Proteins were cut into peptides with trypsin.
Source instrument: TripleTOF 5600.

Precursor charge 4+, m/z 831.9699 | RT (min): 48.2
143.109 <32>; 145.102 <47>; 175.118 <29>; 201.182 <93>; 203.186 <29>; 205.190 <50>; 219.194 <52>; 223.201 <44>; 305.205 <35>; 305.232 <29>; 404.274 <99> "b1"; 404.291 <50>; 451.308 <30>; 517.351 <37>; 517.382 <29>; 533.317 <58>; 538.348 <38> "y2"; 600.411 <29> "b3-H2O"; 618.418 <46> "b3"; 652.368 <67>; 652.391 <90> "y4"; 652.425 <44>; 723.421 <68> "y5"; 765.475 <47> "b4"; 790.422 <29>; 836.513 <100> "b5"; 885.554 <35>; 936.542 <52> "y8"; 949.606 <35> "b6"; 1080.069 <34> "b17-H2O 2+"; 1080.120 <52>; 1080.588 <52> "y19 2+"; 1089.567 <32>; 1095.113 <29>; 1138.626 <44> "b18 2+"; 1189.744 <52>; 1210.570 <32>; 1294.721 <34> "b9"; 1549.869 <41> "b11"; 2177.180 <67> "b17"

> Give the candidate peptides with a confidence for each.
(itraq8)-VLTFALSEEVRPQDTVSVIGGVAGGSK(itraq8) - 99%